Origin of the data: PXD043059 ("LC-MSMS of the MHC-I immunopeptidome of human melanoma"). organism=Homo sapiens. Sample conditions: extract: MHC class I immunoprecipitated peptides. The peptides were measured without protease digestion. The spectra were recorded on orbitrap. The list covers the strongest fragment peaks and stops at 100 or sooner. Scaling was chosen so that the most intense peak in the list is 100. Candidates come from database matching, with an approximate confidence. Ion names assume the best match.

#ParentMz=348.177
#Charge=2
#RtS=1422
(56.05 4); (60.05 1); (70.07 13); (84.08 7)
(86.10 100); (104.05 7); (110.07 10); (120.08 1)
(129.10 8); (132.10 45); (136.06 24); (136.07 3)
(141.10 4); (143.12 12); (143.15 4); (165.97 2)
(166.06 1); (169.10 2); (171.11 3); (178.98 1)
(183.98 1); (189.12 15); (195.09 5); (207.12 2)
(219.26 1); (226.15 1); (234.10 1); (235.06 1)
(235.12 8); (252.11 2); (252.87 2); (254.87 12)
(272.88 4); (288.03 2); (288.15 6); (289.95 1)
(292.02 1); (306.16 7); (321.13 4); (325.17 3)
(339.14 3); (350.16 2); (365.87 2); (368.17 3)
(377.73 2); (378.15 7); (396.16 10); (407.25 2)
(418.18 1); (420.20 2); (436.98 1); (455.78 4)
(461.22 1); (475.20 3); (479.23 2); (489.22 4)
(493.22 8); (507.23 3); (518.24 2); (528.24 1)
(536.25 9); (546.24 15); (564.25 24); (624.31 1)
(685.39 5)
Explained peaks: 132.10: y1 +L; 189.12: y2 +G; 624.31: y7; 169.10: b2 +AP; 306.16: b3 +H; 420.20: b5 +GG; 507.23: b6 +S; 564.25: b7 +G; 171.11: y2-H2O; 288.15: b3-H2O; 489.22: b6-H2O; 546.24: b7-H2O; 141.10: a2; 479.23: a6; 536.25: a7; 195.09: HG internal; 207.12: PH-CO internal; 235.12: PH internal; 252.11: HGG internal; 339.14: HGGS internal; 493.22: PHGGSG internal; 60.05: imm. S; 70.07: imm. P; 86.10: imm. L/I; 110.07: imm. H
First choice: APHGGSGL, very strong, 99%
Modifications: none
Elemental formula: C29H46N10O10
Intensity explained: 65%
Bond coverage: 6 of 7
From protein: Endoplasmic reticulum resident protein 29 (ERP29, P30040)
Protein positions: 26-33
Species: Homo sapiens
Precursor neutral mass: 694.339 Da